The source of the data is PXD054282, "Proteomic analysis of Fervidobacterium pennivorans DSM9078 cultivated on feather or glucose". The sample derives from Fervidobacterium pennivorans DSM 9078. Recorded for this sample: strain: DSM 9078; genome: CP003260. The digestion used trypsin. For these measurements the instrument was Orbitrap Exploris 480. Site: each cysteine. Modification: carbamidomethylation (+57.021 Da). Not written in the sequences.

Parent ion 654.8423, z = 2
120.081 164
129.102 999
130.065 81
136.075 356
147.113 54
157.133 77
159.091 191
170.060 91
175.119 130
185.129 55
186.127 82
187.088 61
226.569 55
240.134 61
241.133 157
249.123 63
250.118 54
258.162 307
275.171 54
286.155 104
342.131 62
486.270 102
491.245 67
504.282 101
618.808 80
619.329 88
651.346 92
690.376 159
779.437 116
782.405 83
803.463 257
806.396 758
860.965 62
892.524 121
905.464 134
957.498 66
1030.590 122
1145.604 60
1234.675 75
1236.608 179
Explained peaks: 136.075 is imm Y | 175.119 is y(1) | 690.376 is y(6) | 803.463 is y(7) | 1030.590 is y(10) | 1145.604 is y(11)
Assignment: YDGGIISSEIVR
Estimated probability: 90%
Modifications: none; Chemical formula: C57H93N15O20; Monoisotopic mass: 1307.6721 Da; Bond coverage: 5 of 11; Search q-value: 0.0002; Source protein: DUF1722 domain-containing protein (Ferpe_1642, H9UDV7); Observed mass: 1307.670 Da; Order not shown by the fragments: G3-I5, S7-V11